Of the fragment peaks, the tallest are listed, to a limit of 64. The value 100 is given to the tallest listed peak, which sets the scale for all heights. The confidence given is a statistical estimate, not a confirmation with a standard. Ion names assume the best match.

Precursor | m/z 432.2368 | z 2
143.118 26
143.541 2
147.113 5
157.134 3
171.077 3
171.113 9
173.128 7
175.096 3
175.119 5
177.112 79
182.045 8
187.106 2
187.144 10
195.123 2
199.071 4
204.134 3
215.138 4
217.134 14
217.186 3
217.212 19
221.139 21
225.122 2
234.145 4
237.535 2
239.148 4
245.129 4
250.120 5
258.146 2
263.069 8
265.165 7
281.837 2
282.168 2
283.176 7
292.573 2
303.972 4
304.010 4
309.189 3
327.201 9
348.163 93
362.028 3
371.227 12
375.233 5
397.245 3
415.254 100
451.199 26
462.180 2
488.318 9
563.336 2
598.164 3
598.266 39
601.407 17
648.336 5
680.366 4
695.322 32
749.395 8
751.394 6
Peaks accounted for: 175.119: y1 +R, 375.233: y3 +TV, 488.318: y4 +L, 601.407: y5 +L, 263.069: b2 +DM[+15.9949], 199.071: b2-CH4SO, 348.163: a3
Peptide: DM[+15.9949]LLTVR (prob. 95%)
PTMs: oxidation on M2
Molecular formula: C36H66N10O12S
Mass error: +0.9 ppm
Share of listed intensity explained: 21%
From protein: Fibulin-1 (FBLN1, A0AAA9TLZ1)
Protein's organism: Bos taurus
Measured neutral mass: 862.459 Da

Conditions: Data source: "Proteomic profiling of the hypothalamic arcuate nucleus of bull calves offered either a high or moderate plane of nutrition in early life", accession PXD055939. The sample was obtained from Bos taurus. Sample conditions: material: hypothalamic arcuate nucleus. The proteins were cleaved with trypsin. Mass spectrometer: Q Exactive HF. Fragmentation method: HCD.